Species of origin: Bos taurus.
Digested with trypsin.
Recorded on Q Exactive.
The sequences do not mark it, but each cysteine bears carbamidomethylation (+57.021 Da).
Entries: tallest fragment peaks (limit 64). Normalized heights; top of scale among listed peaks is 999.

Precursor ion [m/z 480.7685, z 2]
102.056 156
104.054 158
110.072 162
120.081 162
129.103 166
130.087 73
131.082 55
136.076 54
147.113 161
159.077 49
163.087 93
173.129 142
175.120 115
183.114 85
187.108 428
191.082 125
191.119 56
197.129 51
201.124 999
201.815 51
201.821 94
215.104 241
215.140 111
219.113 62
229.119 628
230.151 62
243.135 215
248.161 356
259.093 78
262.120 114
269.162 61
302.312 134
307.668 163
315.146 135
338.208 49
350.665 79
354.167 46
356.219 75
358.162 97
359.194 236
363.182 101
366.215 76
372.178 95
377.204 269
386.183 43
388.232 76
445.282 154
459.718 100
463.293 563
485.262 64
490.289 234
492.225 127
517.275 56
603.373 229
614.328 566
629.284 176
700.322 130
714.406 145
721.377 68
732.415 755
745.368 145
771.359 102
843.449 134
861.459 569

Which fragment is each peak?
{"147.113": "y1", "248.161": "y2", "377.204": "y3", "490.289": "y4", "603.373": "y5", "732.415": "y6", "861.459": "y7", "229.119": "b2", "358.162": "b3", "129.103": "y1-H2O", "130.087": "y1-NH3", "230.151": "y2-H2O", "359.194": "y3-H2O", "714.406": "y6-H2O", "843.449": "y7-H2O", "201.124": "a2", "215.140": "int. EL-CO", "243.135": "int. EL", "259.093": "int. EE", "338.208": "int. ELI-H2O", "354.167": "int. EEL-H2O", "356.219": "int. ELI", "372.178": "int. EEL", "485.262": "int. EELI", "102.056": "imm E"}

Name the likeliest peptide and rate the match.
- VEELIETK (confidence 99%)

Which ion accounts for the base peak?
m/z 201.124 is labelled a2, which refers to the first 2 residues (VE), charge 1+, minus CO.